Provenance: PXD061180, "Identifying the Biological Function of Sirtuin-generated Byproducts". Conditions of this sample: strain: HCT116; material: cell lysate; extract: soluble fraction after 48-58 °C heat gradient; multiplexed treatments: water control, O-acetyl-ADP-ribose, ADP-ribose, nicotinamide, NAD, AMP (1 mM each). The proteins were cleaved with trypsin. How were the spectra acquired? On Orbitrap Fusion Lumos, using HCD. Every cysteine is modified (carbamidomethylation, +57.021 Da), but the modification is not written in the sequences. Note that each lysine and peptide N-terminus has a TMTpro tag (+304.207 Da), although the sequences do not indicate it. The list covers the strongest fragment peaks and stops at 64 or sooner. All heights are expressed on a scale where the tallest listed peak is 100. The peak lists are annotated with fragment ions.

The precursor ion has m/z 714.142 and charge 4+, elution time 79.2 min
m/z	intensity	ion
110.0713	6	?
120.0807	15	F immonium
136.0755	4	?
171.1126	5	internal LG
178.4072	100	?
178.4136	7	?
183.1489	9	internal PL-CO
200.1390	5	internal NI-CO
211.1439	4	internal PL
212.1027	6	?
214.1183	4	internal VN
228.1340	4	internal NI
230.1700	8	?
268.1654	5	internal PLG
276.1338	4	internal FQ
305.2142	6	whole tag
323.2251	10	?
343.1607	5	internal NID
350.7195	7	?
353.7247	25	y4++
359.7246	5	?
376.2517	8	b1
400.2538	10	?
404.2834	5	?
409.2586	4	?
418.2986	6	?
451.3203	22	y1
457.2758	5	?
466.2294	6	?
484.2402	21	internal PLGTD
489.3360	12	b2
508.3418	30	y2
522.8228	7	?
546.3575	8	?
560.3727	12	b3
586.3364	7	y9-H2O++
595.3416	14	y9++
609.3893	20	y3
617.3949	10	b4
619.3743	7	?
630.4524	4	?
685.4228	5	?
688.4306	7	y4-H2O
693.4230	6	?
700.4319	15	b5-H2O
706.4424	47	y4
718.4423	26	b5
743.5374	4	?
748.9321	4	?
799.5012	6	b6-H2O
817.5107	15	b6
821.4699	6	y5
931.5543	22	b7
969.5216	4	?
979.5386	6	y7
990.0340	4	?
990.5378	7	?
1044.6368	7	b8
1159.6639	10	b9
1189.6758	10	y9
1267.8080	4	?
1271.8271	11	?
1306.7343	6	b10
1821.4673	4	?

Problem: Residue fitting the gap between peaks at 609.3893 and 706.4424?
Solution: The separation is 97.0531, consistent with proline (P) at residue mass 97.0528.

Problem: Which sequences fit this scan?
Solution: AIAGTVNIDFQTEPLGTDPTGK
Conf.: 99%

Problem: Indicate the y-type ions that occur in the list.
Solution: y1, y2, y3, y4, y5, y7 and y9.

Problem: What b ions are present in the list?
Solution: b1, b2, b3, b4, b5, b6, b7, b8, b9 and b10.

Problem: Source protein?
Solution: Iron-responsive element-binding protein 2 (IREB2, P48200), residues 636 to 657.